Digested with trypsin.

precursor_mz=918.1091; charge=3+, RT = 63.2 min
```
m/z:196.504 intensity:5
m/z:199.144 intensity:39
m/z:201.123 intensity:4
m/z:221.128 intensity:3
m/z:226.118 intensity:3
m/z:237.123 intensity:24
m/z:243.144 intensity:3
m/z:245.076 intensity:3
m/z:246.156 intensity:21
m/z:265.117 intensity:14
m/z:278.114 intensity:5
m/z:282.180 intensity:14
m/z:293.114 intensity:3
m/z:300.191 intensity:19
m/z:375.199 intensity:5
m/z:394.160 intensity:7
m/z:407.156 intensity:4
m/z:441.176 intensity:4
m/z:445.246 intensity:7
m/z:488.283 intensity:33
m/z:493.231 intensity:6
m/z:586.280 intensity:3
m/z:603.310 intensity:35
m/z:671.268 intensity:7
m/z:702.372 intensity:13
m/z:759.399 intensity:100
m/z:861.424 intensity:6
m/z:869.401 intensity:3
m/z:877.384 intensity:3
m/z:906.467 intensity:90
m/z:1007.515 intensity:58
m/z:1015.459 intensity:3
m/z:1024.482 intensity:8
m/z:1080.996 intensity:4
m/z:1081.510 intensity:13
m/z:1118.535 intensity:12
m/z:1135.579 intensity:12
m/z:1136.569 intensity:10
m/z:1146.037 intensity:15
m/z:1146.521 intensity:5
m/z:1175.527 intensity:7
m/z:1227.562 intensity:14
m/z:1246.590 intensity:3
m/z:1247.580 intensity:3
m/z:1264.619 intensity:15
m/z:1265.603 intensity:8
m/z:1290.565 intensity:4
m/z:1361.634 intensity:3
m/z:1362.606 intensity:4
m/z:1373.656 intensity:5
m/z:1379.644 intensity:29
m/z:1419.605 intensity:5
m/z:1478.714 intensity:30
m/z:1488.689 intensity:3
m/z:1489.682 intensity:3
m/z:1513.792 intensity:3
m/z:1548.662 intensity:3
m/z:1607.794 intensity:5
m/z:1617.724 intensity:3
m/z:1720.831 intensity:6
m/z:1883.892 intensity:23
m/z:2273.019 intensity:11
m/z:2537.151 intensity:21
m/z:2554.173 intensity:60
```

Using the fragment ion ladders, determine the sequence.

Since the precursor at m/z 918.1091 has charge 3+, its neutral mass is 2751.305 Da.

Stepping through the y ions from the C-terminus, beginning from water plus a proton (19.018):
y2 246.156: +227.138 = a gap that could be A + R, or L/I + N, or Q + V
y3 375.199: +129.043 = E
y4 488.283: +113.084 = L/I
y5 603.310: +115.027 = D
y6 702.372: +99.062 = V
y7 759.399: +57.027 = G
y8 906.467: +147.068 = F
y9 1007.515: +101.048 = T
y10 1135.579: +128.064 = Q
y11 1264.619: +129.040 = E
y12 1379.644: +115.025 = D
y13 1478.714: +99.070 = V
y? 2554.173: +1075.459 = a gap (residues unknown)
Subtract the last y ion from the whole peptide (MH+): 198.14 = a mass that would fit V + V

b ions, from the N-terminus, starting at a proton (1.007):
b2 199.144: +198.137 = a mass that would fit V + V
b3 300.191: +101.047 = T
b? 869.401: +569.210 = a gap (residues unknown)
b? 1146.521: +277.120 = a gap that could be N + Y

Given the precursor mass, the b ion at 1146.521 and the y ion at 1478.714 break bonds that are 128.09 apart: K

These singly charged ions give only part of the sequence: [198.137 Da]T[569.210 Da][277.120 Da]KVDEQTFGVDLE[227.138 Da]. Mass does not tell L from I, so L stands for either.

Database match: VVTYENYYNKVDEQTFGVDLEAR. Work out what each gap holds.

198.137 = VV (calculated 198.137)
569.210 = YENY (calculated 569.212)
277.120 = YN (calculated 277.106)
227.138 = AR (calculated 227.138)
Its calculated mass is 2751.303 Da, and the precursor gives 2751.305.

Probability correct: 99%
Explained peaks:
246.156: y2
375.199: y3
488.283: y4
603.310: y5
702.372: y6
759.399: y7
906.467: y8
1007.515: y9
1135.579: y10
1264.619: y11
1379.644: y12
1478.714: y13
1720.831: y15
1883.892: y16
2554.173: y21
199.144: b2
300.191: b3
869.401: b7
1146.521: b9
1488.689: b12
586.280: y5-NH3
1118.535: y10-NH3
1247.580: y11-NH3
1361.634: y12-H2O
1362.606: y12-NH3
2273.019: y19-NH3
2537.151: y21-NH3
282.180: b3-H2O
445.246: b4-H2O
201.123: int. VT
237.123: int. TY-CO
243.144: int. NK
245.076: int. DE
265.117: int. TY
278.114: int. NY
293.114: int. YE
394.160: int. TYE
407.156: int. YEN
441.176: int. NYY
493.231: int. VTYE
1489.682: b12 13C